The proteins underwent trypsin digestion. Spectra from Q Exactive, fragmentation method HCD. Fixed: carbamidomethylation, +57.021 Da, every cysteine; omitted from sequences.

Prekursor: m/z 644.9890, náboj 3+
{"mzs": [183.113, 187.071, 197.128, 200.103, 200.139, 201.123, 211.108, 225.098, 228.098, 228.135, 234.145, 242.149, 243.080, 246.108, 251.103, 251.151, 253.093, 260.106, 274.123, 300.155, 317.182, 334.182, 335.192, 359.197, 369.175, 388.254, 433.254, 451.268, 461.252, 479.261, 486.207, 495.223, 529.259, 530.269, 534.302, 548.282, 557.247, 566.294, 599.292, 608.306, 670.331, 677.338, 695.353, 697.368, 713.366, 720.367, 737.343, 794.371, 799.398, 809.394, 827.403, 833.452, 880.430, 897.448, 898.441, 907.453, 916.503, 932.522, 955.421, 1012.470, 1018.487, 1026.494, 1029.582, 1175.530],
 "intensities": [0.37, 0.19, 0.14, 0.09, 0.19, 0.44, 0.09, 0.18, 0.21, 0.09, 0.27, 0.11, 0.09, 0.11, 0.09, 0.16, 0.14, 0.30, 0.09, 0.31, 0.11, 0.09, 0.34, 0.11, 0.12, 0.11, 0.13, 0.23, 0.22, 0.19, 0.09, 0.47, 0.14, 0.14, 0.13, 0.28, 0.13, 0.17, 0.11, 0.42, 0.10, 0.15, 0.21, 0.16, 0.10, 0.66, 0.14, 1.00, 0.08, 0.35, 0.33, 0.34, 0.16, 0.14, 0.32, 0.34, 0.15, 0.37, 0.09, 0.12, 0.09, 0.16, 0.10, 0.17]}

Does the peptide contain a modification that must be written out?
Nope.

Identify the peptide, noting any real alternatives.
EVLHSFNAQLGELCTSK
Assignment confidence: 99%

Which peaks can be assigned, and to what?
y(2) at 234.145, y(3) at 335.192, y(4) at 495.223, y(5) at 608.306, y(6) at 737.343, y(6)++ at 369.175, y(7) at 794.371, y(8) at 907.453, b(4) at 479.261, b(5) at 566.294, b(6) at 713.366, b(7) at 827.403, b(8) at 898.441, b(9) at 1026.494, y(3)-H2O at 317.182, y(9)-NH3 at 1018.487, b(2)-H2O at 211.108, b(4)-H2O at 461.252, b(5)-H2O at 548.282, b(6)-H2O at 695.353, b(7)-H2O at 809.394, b(8)-H2O at 880.430, a(2) at 201.123, a(4) at 451.268, internal GE at 187.071, internal AQ at 200.103, internal HS at 225.098, internal QL at 242.149, internal LH at 251.151, internal LC at 274.123, internal LGE at 300.155, internal HSFN at 486.207

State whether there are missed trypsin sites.
No site was missed.

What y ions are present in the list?
y2, y3, y4, y5, y6, y7 and y8.